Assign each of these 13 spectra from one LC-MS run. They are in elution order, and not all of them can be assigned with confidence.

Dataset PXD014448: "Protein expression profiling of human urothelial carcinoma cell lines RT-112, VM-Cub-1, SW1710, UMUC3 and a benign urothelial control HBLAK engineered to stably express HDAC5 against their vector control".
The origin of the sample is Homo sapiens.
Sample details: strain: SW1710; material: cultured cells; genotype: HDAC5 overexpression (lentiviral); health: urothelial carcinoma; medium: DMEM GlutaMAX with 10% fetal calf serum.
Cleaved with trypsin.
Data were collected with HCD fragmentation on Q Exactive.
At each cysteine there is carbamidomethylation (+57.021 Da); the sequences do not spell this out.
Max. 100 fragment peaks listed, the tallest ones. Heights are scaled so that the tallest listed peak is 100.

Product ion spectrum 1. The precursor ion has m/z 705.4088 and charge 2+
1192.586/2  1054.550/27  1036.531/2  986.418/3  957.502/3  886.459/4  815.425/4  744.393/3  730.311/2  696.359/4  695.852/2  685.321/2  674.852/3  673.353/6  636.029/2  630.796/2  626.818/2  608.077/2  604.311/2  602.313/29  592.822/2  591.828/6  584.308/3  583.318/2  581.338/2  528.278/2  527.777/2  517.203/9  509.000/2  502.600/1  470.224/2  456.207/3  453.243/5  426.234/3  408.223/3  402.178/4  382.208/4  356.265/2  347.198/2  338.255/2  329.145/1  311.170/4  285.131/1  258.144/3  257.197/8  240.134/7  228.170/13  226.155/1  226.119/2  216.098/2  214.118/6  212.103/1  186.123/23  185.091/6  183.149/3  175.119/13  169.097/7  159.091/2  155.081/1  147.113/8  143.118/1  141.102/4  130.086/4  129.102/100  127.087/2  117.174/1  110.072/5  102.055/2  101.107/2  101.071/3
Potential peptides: not identified
Neutral mass: 1408.803 Da

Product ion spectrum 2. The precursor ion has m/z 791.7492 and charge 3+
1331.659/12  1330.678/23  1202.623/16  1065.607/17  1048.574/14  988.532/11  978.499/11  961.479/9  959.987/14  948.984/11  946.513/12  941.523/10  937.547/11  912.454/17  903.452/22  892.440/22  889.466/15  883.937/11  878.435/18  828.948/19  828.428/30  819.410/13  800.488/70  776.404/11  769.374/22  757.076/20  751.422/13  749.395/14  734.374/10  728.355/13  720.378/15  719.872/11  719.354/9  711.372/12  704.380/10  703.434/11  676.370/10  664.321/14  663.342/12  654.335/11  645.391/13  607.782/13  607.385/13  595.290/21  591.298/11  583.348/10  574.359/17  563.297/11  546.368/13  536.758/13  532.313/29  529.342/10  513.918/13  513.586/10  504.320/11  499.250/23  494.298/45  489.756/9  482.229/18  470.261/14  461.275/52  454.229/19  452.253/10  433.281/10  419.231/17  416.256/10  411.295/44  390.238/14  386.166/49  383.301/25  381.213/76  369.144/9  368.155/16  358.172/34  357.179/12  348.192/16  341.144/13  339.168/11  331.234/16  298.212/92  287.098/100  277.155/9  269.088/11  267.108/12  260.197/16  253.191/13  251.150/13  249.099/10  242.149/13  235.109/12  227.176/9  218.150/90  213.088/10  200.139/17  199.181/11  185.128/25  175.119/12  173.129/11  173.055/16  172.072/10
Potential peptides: none found
Neutral mass: 2372.226 Da

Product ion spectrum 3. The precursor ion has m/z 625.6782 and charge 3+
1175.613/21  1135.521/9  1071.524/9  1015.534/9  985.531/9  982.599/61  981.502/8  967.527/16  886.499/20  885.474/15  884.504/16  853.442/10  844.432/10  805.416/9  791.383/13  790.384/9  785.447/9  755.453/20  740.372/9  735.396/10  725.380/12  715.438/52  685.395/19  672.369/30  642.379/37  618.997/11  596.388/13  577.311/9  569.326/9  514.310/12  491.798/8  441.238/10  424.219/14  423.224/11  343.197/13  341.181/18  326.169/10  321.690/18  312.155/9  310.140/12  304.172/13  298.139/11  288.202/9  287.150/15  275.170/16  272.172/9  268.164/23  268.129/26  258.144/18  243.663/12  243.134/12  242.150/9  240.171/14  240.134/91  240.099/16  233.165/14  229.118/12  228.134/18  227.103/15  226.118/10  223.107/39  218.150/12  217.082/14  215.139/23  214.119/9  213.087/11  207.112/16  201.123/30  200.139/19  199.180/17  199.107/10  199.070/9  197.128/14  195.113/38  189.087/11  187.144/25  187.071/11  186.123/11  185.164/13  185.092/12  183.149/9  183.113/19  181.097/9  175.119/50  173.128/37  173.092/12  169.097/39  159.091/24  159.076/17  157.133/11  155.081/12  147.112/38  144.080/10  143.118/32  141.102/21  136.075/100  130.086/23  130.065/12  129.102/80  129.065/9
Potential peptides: no peptide assigned
Neutral mass: 1874.013 Da

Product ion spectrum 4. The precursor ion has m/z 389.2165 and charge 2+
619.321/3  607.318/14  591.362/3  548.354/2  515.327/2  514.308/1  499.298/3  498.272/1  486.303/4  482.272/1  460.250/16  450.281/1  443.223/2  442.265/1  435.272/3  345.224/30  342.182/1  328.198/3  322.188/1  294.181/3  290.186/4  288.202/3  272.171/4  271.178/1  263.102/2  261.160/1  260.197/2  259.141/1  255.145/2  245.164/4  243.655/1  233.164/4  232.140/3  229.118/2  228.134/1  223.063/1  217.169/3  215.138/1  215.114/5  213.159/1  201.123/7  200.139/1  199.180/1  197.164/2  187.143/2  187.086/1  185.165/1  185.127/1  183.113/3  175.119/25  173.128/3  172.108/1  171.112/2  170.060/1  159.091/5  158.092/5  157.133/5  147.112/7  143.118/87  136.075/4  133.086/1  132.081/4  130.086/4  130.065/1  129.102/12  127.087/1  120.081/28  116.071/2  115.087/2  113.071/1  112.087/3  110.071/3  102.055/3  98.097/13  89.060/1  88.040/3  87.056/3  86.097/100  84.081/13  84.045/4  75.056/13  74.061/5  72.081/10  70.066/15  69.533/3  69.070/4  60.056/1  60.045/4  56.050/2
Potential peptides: no confident match
Neutral mass: 776.418 Da

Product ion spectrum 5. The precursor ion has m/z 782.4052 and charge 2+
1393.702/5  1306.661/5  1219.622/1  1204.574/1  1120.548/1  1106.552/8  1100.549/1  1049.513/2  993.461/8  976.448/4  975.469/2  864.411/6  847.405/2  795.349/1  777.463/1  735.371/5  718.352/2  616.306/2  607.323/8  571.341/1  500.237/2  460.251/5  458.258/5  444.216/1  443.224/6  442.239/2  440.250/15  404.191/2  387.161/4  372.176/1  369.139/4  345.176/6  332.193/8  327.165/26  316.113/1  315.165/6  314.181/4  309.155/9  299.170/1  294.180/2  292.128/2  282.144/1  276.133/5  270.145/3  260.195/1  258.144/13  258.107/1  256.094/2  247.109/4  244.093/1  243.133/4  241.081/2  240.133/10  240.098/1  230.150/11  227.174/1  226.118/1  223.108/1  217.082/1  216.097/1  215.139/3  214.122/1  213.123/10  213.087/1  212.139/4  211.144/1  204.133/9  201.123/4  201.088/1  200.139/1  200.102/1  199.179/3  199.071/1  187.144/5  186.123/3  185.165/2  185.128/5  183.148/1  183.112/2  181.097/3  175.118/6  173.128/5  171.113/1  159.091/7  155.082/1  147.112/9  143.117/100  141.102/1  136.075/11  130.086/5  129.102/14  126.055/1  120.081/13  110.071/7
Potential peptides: unknown
Neutral mass: 1562.796 Da

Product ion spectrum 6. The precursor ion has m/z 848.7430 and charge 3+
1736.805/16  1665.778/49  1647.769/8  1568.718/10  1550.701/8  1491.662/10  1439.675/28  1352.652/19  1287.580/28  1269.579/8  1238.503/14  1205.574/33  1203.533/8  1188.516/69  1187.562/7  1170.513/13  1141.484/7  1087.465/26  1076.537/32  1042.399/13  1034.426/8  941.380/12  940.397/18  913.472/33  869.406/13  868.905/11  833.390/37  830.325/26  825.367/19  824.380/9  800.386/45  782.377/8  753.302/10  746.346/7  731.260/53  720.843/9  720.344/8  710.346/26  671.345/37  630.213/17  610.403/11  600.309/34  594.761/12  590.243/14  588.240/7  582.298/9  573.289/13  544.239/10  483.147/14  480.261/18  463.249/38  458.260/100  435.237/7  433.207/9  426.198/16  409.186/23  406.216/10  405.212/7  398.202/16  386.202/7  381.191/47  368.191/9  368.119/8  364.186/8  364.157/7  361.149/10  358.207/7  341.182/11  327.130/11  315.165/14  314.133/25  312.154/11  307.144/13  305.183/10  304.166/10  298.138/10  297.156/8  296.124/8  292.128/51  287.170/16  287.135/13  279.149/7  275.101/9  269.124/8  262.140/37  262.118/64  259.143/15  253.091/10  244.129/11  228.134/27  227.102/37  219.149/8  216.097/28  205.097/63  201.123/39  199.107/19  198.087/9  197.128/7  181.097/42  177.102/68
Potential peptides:
1. DYNVAKWVEDVNKNTEGPYFR | 0.65
2. another sequence or form | 0.35
Neutral mass: 2543.207 Da
Explained peaks:
426.198 y7-H2O++
582.298 y4+
720.344 y12++
720.843 y12++ M+1
869.406 y7+
1076.537 y18++
1439.675 y12+
1550.701 y13-H2O+
1568.718 y13+

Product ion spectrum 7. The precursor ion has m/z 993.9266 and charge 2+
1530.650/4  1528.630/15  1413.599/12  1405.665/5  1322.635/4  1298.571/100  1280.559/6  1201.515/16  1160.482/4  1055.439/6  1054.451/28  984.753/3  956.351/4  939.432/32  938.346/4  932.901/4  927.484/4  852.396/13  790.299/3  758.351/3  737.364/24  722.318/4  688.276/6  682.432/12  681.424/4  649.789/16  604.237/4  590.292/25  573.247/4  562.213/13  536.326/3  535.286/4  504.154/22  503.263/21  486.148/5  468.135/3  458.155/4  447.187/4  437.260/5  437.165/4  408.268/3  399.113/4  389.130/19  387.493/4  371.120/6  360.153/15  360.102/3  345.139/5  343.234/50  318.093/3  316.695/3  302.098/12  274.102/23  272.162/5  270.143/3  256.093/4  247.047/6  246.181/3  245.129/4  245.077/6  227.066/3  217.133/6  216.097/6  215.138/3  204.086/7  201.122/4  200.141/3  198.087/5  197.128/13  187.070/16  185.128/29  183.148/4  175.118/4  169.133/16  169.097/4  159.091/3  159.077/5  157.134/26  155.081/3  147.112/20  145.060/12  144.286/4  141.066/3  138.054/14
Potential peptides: no peptide assigned
Neutral mass: 1985.839 Da

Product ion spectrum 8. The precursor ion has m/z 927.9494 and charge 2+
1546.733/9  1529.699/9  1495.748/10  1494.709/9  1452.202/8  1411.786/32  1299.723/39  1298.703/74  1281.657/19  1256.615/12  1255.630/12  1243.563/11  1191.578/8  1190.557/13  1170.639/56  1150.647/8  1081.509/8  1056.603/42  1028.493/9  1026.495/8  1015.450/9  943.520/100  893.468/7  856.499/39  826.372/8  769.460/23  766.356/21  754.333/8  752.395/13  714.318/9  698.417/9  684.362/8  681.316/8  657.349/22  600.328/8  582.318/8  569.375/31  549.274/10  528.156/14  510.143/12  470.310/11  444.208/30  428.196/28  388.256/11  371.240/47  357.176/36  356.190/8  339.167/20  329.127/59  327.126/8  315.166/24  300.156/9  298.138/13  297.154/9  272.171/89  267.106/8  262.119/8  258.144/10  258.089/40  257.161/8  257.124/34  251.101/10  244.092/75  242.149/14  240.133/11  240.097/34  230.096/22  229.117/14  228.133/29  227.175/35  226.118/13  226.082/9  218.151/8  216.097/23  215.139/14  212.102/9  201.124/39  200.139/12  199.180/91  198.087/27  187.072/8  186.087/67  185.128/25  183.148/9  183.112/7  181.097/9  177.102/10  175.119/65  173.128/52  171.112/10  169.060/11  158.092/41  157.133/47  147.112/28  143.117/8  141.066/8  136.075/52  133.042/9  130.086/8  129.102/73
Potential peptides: unassigned
Neutral mass: 1853.884 Da
Seems to contain ions of: TVNELQNLSSAEVVVPR, charge 2, m/z 928.00; its peaks: y1+ 175.119, b2+ 201.124, y2+ 272.171, b3+ 315.166, y3+ 371.240, b4+ 444.208, y4+ 470.310, y5+ 569.375, y6+ 698.417, y7+ 769.460, y9+ 943.520, y10+ 1056.603, y12+ 1298.703, y13+ 1411.786

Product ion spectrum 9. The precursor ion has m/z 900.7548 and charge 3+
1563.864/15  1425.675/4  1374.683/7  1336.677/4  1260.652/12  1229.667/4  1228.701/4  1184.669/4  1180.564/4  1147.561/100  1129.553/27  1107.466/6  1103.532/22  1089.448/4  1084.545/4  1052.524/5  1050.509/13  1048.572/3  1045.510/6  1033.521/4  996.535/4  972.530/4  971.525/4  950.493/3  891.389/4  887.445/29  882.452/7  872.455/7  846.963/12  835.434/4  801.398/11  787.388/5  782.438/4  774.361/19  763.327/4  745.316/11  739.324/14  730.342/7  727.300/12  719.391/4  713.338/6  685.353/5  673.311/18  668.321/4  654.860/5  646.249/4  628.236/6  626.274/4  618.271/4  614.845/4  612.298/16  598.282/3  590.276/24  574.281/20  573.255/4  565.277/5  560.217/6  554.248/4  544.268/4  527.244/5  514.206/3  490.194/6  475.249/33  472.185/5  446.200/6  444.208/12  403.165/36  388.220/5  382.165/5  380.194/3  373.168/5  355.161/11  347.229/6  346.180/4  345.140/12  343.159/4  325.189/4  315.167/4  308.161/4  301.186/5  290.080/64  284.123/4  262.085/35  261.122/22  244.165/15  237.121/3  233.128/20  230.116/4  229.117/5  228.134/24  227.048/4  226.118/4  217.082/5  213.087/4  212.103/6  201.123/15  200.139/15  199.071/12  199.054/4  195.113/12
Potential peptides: no reliable match
Neutral mass: 2699.243 Da

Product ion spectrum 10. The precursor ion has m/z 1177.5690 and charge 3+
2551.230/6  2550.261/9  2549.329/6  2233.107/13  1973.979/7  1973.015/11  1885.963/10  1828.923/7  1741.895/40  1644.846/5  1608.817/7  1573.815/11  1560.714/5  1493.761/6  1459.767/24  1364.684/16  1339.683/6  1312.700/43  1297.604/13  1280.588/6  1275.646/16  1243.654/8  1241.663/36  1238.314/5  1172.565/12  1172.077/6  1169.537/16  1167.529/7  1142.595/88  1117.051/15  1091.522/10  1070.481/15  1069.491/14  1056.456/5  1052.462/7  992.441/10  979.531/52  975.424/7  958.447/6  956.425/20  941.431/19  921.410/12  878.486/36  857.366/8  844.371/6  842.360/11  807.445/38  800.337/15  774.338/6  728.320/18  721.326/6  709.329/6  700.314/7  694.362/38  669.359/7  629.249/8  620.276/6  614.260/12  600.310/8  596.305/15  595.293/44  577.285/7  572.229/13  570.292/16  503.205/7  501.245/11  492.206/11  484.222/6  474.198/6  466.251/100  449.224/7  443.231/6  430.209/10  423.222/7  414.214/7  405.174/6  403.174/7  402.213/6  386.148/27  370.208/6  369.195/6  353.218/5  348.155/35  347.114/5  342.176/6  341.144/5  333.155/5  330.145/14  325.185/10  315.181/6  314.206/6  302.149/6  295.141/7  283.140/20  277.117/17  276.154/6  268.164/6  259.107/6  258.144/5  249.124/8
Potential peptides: unassigned
Neutral mass: 3529.685 Da

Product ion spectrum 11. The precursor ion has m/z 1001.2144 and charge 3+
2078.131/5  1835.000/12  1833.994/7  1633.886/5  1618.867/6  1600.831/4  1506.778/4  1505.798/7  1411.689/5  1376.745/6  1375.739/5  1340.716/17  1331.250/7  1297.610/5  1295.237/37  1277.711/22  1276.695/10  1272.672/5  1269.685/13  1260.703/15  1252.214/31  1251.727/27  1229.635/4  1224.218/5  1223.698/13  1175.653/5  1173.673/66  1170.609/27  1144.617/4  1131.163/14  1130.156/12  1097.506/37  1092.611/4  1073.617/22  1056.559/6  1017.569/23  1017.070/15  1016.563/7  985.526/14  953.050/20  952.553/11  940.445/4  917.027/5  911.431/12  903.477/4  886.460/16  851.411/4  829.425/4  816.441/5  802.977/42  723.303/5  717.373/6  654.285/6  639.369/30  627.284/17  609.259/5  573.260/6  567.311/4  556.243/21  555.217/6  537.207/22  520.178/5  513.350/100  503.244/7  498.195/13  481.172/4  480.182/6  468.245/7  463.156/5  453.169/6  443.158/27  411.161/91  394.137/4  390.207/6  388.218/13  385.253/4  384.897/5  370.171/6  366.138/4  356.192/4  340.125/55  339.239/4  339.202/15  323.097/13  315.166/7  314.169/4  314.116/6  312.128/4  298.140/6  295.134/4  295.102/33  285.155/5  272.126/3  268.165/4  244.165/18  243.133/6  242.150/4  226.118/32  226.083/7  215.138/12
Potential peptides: unidentified
Neutral mass: 3000.621 Da

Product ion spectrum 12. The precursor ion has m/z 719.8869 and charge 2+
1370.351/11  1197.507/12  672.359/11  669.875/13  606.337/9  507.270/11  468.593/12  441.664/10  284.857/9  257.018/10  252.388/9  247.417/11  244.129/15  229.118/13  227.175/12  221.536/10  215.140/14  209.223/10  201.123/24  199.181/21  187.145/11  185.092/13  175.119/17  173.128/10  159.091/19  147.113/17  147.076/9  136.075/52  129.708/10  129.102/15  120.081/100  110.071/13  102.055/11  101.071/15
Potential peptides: unknown
Neutral mass: 1437.759 Da

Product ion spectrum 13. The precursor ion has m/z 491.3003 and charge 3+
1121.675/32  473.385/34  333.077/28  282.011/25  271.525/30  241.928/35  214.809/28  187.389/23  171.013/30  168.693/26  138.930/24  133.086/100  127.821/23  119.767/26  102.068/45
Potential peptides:
1. RPPRPRPRAGRR | 0.60
2. another sequence or form | 0.40
Neutral mass: 1470.879 Da
Explained peaks:
1121.675 y9+